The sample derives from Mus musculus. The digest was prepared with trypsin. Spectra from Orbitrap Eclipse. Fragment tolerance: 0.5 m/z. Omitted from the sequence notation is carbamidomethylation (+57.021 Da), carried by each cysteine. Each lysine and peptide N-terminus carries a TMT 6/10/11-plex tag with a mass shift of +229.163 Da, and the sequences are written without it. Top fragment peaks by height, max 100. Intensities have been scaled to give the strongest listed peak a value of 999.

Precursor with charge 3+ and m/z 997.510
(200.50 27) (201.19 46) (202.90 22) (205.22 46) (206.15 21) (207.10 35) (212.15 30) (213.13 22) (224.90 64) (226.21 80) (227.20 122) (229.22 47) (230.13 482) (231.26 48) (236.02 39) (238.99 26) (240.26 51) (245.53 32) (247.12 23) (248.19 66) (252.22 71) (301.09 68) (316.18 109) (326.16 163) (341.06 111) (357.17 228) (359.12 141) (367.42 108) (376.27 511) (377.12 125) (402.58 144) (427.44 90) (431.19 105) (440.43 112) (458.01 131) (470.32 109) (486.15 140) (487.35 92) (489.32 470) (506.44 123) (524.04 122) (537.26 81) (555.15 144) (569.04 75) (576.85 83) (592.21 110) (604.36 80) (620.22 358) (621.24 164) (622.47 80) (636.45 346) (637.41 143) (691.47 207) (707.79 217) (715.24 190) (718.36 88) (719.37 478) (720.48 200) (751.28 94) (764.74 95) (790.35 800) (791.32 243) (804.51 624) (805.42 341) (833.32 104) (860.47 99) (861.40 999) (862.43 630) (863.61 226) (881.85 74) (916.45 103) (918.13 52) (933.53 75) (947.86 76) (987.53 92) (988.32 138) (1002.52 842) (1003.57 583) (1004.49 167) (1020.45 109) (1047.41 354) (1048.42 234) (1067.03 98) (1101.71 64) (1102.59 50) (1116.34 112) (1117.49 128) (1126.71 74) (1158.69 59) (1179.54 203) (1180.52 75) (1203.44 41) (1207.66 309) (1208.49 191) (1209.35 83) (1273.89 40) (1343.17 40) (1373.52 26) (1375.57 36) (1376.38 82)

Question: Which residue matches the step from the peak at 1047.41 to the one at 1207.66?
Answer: It works out to 160.25, which fits cysteine (C) with carbamidomethylation (residue mass 160.03).

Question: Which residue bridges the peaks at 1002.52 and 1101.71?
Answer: Here the gap is 99.19, a match for valine (V) with its residue mass of 99.07.

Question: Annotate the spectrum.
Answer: y(1) 376.27, y(2) 489.32, y(3) 636.45, y(5) 804.51, y(7) 1002.52, y(8) 1101.71, y(9) 1158.69, b(3) 620.22, b(4) 719.37, b(5) 790.35, b(6) 861.40, b(7) 1047.41, b(8) 1207.66, a(3) 592.21, a(8) 1179.54, y(1) M+1 377.12, b(3) M+1 621.24, y(3) M+1 637.41, b(4) M+1 720.48, b(5) M+1 791.32, y(5) M+1 805.42, b(6) M+1 862.43, y(7) M+1 1003.57, b(7) M+1 1048.42, y(8) M+1 1102.59, b(8) M+1 1208.49

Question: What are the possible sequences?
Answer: {"TCEVAAWCPVENDAGVPTPAFLK": 0.99}

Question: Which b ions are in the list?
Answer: b3, b4, b5, b6, b7 and b8.

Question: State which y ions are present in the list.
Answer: y1, y2, y3, y5, y7, y8 and y9.